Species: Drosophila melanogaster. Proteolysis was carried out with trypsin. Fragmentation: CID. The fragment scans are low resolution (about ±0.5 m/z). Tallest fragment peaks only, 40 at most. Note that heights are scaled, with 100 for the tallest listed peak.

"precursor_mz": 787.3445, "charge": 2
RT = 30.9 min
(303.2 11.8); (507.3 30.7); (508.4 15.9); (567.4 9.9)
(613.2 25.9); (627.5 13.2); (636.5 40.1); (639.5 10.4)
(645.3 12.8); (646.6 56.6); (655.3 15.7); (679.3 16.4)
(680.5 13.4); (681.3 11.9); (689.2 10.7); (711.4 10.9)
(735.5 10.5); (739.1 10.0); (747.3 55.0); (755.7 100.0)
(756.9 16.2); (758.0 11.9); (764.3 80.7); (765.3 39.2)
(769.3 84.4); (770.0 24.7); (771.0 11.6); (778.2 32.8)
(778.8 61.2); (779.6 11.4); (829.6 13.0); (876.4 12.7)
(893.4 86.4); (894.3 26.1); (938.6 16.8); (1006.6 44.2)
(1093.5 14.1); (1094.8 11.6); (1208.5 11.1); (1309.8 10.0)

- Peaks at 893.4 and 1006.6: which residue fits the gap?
  Between the peaks lies a gap of 113.2, matching leucine or isoleucine (L/I), for which the residue mass is 113.1.

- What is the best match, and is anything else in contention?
  YTTDSIEQEGM(+15.99)QR (near certain, 99%)

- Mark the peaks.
  y2 (303.2), y4 (507.3), y5 (636.5), y11^2 (655.3), y6 (764.3), y6 isotope (765.3), prec-H2O^2 (778.8), y7-NH3 (876.4), y7 (893.4), y7 isotope (894.3), b8 (938.6), y8 (1006.6), y9 (1093.5), y10 (1208.5), y11 (1309.8)

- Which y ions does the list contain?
  y2, y4, y5, y6, y7, y8, y9, y10 and y11.

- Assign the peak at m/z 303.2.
  The m/z 303.2 peak is y2, meaning the last 2 residues (QR), charge 1+.

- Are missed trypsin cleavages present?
  Zero missed sites.